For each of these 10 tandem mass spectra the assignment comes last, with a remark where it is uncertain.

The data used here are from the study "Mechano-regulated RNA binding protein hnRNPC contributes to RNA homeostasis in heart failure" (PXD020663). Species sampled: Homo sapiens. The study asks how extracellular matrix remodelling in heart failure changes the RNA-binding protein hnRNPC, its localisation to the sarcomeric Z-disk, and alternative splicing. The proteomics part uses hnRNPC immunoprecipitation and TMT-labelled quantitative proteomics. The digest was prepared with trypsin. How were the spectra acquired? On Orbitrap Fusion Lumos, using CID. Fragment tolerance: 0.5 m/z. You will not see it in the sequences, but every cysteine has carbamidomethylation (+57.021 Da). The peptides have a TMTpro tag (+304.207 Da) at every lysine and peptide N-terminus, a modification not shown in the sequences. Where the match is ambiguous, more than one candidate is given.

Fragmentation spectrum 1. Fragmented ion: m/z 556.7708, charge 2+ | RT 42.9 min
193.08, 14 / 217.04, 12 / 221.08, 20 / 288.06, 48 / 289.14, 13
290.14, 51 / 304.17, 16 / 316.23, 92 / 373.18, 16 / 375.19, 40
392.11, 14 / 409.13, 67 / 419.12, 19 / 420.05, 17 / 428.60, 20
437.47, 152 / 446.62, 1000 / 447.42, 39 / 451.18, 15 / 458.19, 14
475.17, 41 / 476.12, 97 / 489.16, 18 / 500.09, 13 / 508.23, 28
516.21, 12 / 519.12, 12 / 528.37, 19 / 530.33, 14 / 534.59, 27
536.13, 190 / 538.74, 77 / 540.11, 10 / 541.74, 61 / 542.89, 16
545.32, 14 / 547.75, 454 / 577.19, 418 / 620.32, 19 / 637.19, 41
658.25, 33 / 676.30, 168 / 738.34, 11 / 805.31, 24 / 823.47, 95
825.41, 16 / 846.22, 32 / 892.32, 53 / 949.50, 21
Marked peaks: -
Leading candidate: not identified

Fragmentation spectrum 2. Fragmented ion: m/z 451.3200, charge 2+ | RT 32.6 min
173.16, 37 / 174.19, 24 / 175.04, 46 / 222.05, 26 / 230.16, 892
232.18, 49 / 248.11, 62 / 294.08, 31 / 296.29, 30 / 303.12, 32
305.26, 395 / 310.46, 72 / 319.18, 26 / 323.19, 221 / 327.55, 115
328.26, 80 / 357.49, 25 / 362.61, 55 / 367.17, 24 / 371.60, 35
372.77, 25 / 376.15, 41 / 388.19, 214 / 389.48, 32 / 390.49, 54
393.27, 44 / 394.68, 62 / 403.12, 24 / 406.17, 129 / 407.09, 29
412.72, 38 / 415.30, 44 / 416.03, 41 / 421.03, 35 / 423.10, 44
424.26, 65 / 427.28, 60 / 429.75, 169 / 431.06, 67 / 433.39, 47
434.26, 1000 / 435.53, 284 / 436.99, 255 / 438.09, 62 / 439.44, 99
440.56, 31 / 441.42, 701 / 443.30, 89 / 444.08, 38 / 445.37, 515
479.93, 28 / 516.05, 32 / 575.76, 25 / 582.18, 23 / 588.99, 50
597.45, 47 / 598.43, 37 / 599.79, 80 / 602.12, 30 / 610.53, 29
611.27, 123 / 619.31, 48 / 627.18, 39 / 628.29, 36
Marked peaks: -
Leading candidate: none found

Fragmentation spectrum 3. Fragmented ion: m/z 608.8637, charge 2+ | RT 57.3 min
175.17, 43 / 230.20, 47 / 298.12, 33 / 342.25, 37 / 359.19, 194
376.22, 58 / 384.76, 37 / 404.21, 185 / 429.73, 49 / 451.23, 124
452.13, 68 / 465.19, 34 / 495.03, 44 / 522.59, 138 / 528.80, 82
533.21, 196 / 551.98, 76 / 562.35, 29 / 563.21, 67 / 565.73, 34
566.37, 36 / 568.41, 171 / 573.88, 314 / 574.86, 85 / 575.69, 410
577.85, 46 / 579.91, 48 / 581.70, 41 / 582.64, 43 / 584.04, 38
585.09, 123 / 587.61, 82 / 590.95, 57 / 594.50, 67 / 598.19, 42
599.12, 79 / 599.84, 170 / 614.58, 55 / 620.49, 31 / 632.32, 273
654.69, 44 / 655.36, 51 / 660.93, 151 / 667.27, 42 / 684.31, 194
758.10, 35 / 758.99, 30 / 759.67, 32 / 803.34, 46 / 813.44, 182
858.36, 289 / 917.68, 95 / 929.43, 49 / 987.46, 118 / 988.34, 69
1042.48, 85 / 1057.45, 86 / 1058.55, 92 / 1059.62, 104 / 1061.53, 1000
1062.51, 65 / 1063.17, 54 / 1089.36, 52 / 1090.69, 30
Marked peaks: 175.17 [y1+ +R]; 359.19 [y3+ +AL]; 684.31 [y6+ +VPE]; 813.44 [y7+ +E]; 404.21 [b1+ +V]; 533.21 [b2+ +E]; 632.32 [b3+ +V]; 858.36 [b5+ +PE]; 929.43 [b6+ +A]; 1042.48 [b7+ +L]; 667.27 [y6-NH3+]; 376.22 [a1+]; 599.84 [precursor-H2O++]
Leading candidate: VEVPEALR 85%
Modified residues: only the fixed ones; Molecular formula: C48[13C]7H94N12[15N]2O16; Precursor mass error: -1.6 ppm; Cleavages seen: 6 of 7; Organism: Homo sapiens

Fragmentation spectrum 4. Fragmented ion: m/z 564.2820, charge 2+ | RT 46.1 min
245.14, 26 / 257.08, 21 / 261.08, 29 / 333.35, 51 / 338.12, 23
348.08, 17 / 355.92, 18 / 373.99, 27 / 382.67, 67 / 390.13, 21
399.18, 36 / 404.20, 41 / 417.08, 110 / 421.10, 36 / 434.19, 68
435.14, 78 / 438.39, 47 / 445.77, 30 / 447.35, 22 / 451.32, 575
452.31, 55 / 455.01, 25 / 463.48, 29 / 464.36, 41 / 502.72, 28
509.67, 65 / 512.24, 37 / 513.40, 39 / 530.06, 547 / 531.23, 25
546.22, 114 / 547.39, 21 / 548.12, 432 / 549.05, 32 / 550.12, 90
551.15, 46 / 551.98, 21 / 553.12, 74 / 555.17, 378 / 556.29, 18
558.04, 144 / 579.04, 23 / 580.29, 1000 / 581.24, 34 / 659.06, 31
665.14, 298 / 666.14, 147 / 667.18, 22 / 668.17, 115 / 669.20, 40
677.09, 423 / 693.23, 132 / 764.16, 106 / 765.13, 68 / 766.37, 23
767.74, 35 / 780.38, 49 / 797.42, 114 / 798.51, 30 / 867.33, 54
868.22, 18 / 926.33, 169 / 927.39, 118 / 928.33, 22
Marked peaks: -
Leading candidate: not identified

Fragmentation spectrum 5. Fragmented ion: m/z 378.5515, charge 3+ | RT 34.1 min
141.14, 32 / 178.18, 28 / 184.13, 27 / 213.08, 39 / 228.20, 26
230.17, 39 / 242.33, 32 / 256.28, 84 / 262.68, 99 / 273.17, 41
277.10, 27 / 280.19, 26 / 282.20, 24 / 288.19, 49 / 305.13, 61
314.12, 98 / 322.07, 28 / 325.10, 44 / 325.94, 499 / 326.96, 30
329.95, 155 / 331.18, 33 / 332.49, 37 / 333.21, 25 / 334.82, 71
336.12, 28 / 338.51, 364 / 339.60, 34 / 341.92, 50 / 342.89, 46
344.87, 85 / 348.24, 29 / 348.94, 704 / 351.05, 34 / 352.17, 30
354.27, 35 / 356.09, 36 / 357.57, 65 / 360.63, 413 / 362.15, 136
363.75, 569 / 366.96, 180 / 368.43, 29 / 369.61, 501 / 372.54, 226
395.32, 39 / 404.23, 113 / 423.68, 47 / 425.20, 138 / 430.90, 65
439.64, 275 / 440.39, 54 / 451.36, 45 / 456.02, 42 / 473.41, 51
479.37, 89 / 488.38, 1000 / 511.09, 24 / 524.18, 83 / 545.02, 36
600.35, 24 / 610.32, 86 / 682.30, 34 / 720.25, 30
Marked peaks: -
Leading candidate: unassigned

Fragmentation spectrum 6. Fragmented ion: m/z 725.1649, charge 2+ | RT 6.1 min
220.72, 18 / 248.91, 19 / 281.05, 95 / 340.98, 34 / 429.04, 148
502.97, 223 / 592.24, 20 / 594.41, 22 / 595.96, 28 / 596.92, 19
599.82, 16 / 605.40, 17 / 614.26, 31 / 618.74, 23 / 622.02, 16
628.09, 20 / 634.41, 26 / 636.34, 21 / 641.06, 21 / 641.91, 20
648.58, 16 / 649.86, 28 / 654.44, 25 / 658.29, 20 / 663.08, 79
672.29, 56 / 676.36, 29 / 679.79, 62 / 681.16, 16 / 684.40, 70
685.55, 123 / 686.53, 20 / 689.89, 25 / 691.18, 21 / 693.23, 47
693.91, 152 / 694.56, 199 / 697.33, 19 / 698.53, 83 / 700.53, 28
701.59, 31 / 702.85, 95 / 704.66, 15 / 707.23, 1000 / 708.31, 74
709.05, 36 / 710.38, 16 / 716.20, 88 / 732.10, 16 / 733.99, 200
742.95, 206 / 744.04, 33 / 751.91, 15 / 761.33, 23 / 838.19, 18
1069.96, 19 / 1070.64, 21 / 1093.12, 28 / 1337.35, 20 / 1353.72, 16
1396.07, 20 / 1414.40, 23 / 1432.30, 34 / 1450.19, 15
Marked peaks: -
Leading candidate: not identified

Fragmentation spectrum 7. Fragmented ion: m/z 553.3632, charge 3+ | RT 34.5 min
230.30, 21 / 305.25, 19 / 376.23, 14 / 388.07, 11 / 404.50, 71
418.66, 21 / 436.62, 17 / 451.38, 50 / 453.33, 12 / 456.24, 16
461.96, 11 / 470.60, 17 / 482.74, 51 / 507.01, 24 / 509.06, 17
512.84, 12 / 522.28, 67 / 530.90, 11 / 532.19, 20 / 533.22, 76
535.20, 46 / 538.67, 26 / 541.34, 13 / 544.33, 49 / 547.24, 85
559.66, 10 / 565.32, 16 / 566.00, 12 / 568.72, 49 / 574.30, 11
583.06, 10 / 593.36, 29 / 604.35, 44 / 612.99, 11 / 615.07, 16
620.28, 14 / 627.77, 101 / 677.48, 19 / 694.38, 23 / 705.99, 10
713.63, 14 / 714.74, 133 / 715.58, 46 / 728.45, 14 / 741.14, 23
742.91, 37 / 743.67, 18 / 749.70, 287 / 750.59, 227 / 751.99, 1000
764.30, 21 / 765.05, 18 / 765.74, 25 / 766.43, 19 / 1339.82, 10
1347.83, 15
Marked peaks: 451.38 [y1+ +K]; 522.28 [y2+ +A]; 593.36 [y3+ +A]; 694.38 [y4+ +T]; 627.77 [y6++ +KQ]; 404.50 [b1+ +V]; 482.74 [b3++ +KQ]; 533.22 [b4++ +T]; 568.72 [b5++ +A]; 604.35 [b6++ +A]; 547.24 [precursor-H2O+++]
Leading candidate: VKQTAAK 95%
Modified residues: only the fixed ones; Molecular formula: C56[13C]21H135N13[15N]6O19; Precursor mass error: -1.8 ppm; Cleavages seen: 5 of 6; Organism: Homo sapiens

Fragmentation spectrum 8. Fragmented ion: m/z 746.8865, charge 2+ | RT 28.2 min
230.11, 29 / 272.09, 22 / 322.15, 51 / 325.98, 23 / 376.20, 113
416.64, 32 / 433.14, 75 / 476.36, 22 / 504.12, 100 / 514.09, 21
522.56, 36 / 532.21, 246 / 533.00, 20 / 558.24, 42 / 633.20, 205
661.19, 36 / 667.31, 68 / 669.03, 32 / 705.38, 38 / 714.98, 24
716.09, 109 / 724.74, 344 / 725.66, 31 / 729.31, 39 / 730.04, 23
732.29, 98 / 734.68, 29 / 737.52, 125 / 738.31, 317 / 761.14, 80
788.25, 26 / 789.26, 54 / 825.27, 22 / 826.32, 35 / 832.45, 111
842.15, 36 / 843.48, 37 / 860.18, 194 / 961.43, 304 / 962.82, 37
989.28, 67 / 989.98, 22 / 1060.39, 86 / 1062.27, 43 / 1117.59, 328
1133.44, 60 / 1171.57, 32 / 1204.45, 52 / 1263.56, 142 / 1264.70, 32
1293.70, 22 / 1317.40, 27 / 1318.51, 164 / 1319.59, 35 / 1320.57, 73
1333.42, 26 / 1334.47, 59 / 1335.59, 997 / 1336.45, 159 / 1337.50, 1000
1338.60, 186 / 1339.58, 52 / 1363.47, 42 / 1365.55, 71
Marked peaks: 633.20 [y5+]; 1117.59 [y9+]; 376.20 [b1+ +A]; 789.26 [b4+ +QRE]; 860.18 [b5+ +A]; 1318.51 [b9+]; 843.48 [b5-NH3+]; 1171.57 [b8-H2O+]; 476.36 [a2+]; 832.45 [a5+]; 504.12 [y4+ or b2+]; 737.52 [precursor-H2O++]; 1319.59 [b9+ isotope]
Leading candidate: AQREAEEAER 50%

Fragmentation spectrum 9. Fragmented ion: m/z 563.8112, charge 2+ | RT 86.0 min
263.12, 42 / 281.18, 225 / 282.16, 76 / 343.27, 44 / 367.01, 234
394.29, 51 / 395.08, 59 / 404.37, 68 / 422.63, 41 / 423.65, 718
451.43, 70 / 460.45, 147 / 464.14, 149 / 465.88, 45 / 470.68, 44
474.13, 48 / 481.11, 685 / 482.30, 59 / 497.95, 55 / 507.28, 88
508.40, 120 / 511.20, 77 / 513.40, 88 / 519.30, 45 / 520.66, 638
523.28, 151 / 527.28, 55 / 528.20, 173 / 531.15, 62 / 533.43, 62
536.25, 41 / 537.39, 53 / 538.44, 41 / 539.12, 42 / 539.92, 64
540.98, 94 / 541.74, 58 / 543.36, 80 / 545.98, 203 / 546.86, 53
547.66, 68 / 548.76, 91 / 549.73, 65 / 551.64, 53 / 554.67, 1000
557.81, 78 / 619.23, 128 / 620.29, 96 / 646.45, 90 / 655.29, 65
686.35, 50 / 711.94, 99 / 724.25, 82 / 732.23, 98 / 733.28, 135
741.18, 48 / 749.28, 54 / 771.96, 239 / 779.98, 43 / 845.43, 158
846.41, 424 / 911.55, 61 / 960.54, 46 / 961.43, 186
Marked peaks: -
Leading candidate: not identified

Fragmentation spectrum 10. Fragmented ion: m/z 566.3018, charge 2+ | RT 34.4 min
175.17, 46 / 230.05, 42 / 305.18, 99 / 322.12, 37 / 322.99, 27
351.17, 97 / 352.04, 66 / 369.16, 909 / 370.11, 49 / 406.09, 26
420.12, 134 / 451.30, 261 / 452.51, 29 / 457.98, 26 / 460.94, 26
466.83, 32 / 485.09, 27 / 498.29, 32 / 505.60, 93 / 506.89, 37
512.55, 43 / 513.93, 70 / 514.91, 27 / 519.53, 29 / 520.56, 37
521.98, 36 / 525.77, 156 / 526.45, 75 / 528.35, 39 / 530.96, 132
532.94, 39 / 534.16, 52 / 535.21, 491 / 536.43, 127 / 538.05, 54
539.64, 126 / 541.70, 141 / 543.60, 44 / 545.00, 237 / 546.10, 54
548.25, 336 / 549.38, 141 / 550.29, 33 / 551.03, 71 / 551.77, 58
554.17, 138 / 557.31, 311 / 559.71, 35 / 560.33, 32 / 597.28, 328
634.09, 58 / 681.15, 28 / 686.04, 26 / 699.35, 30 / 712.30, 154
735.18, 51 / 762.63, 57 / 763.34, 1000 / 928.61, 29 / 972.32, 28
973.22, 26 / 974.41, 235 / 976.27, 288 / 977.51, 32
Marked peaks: 175.17 [y1+ +R]; 369.16 [y3+ +PP]; 498.29 [y4+ +E]; 597.28 [y5+ +V]; 712.30 [y6+ +D]; 420.12 [b1+ +D]; 535.21 [b2+ +D]; 763.34 [b4+ +VE]; 351.17 [y3-H2O+]; 557.31 [precursor-H2O++]; 370.11 [y3+ isotope]
Leading candidate: DDVEPPR 75%